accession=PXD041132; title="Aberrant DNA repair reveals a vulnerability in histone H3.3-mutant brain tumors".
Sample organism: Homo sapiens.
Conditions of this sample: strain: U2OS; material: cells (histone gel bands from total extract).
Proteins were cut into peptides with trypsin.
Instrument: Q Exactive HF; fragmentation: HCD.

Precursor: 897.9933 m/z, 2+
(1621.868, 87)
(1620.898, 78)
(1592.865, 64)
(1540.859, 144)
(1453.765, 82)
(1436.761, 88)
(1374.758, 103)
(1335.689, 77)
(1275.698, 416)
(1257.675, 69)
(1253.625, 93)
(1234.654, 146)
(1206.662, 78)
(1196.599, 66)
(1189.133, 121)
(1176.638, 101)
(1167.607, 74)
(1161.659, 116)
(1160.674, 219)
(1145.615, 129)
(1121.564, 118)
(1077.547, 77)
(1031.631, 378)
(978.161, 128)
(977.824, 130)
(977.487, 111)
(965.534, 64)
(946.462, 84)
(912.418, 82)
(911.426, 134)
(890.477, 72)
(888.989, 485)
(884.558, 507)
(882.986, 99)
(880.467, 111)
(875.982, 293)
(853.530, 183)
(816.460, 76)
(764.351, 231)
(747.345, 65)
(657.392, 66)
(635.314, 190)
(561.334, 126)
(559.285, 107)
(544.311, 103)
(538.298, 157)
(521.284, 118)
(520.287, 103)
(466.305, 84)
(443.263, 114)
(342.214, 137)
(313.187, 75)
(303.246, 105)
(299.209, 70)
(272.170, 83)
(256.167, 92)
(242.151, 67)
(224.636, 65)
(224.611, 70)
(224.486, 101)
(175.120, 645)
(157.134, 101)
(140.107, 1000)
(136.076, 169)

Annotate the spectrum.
[(175.120, "y1 +R"), (561.334, "y4 +TTK(prop)"), (884.558, "y7 +PLL"), (1031.631, "y8 +F"), (1160.674, "y9 +E"), (1275.698, "y10 +D"), (816.460, "y13++ +SLR"), (520.287, "b4"), (635.314, "b5 +D"), (764.351, "b6 +E"), (911.426, "b7 +F"), (1121.564, "b9 +PL"), (1234.654, "b10 +L"), (1335.689, "b11 +T"), (1436.761, "b12 +T"), (342.214, "y2-NH3"), (443.263, "y3-NH3"), (544.311, "y4-NH3"), (657.392, "y5-NH3"), (1257.675, "y10-H2O"), (747.345, "b6-NH3"), (888.989, "prec-H2O++"), (136.076, "Imm-Y")]

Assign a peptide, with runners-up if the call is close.
1. YSLRDEFPLLTTK(prop)R [good, 90%]

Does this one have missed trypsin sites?
Count: 1. Location: after R4.

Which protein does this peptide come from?
Thymidylate synthase (TYMS, P04818), residues 65 to 78.